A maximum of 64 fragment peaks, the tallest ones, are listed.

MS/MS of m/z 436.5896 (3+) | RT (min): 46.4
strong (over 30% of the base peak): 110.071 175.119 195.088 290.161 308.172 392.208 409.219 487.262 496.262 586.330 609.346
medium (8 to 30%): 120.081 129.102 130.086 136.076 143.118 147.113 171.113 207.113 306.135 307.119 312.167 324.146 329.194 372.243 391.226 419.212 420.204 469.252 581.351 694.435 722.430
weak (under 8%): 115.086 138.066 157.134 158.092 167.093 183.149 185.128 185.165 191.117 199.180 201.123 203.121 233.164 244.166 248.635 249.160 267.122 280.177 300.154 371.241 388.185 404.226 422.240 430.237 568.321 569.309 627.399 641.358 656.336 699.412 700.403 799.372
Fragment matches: {"y1-NH3": 158.092, "y1": 175.119, "y4-NH3++": 207.113, "b4++": 248.635, "y3-NH3": 312.167, "y3": 329.194, "y4": 430.237, "y5-H2O": 469.252, "y5": 487.262, "b4": 496.262, "y6-H2O": 568.321, "y6-NH3": 569.309, "a5": 581.351, "y6": 586.330, "b5": 609.346, "a6": 694.435, "y7": 699.412, "b6": 722.430}
Suggested sequence: NRPQIIVGTPGR (prob. 99%)
Monoisotopic mass: 1306.7470 Da; Precursor mass error: +0.0 ppm; Explained intensity: 32%; Cleavages seen: 7 of 11; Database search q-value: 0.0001; From protein: ATP-dependent RNA helicase CshA (GQ588_13630, A0A857DNK0); Species: Dehalobacter restrictus; Order not shown by the fragments: N1-Q4, P10-G11

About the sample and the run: Organism(s): Dehalobacter restrictus. Peptides were generated by digestion with trypsin. Fragmentation was carried out by HCD, with Orbitrap Exploris 480 as the instrument.